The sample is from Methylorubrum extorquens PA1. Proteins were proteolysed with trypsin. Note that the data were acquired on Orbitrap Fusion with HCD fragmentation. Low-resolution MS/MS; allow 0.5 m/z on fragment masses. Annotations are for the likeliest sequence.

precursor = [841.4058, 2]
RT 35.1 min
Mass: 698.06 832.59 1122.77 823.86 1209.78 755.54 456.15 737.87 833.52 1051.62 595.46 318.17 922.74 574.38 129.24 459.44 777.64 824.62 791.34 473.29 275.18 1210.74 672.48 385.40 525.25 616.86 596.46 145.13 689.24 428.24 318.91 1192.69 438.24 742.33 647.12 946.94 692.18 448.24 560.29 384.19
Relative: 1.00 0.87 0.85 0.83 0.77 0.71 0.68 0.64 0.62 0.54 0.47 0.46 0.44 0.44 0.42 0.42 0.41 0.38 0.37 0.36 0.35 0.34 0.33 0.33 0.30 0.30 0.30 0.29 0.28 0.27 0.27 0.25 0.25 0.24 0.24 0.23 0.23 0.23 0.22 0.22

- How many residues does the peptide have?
  The peptide has 16 residues.

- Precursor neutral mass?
  The calculation (m/z − 1.00728) × 2 returns 1680.797 Da.

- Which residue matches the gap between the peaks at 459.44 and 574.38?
  Delta = 114.94; match: aspartate (D) (residue mass 115.03).

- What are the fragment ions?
  275.18 -> y2+; 459.44 -> y4+; 574.38 -> y5+; 922.74 -> y8+; 1051.62 -> y9+; 1122.77 -> y10+; 1209.78 -> y11+; 698.06 -> y13++; 755.54 -> y14++; 791.34 -> y15++; 473.29 -> b5+; 560.29 -> b6+; 129.24 -> y1-H2O+; 1192.69 -> y11-NH3+; 689.24 -> y13-H2O++; 384.19 -> b4-H2O+; 742.33 -> b8-H2O+; 145.13 -> a2+; 832.59 -> parent-H2O++; 1210.74 -> y11+ iso1

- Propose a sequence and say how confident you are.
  {"TADNASAENAYDALKK": "very strong"}

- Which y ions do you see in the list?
  y2, y4, y5, y8, y9, y10, y11, y13, y14 and y15.

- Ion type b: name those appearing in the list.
  b5 and b6.

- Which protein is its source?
  Chaperone protein ClpB (clpB, B7L2I0), residues 149 to 164.

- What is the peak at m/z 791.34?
  m/z 791.34 is assigned as y15++, that is, the last 15 residues (ADNASAENAYDALKK), charge 2+.